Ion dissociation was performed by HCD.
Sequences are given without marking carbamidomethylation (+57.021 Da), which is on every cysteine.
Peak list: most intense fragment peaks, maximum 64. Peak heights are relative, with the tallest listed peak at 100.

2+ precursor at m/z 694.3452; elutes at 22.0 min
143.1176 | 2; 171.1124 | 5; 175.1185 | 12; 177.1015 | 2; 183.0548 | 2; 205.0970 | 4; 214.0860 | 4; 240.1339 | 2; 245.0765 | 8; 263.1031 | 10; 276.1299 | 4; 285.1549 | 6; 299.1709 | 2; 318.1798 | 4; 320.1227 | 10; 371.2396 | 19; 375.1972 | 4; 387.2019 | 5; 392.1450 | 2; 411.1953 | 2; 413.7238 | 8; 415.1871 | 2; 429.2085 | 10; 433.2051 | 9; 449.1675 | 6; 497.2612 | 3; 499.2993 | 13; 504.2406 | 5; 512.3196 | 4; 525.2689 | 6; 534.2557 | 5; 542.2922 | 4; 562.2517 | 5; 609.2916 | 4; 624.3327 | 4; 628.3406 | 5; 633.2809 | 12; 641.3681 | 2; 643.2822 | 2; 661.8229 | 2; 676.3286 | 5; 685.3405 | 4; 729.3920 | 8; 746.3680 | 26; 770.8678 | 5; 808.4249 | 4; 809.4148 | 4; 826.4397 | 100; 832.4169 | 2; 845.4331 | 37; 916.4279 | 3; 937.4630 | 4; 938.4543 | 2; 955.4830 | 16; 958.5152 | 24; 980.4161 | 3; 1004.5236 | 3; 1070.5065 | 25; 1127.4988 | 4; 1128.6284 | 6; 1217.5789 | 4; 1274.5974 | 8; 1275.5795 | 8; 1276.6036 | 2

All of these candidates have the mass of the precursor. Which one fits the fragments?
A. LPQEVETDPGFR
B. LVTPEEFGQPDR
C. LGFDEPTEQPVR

Answer: C, LGFDEPTEQPVR. The matched b and y ions number 3 for A, 3 for B and 16 for C.

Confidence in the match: 99%
Assigned peaks: {"a2": 143.12, "b2": 171.11, "y1": 175.12, "int(GF-CO)": 177.10, "int(GF)": 205.10, "int(DE)": 245.08, "int(FD)": 263.10, "b3": 318.18, "int(GFD)": 320.12, "y3": 371.24, "int(FDE)": 392.15, "y7++": 413.72, "b4": 433.21, "int(GFDE)": 449.17, "y4": 499.30, "a5": 534.26, "b5": 562.25, "y10++": 609.29, "y5": 628.34, "parent-H2O++": 685.34, "y6": 729.39, "y7-H2O": 808.42, "y7-NH3": 809.41, "y7": 826.44, "y8-NH3": 938.45, "y8": 955.48, "y9": 1070.51, "y10": 1217.58, "y11": 1274.60}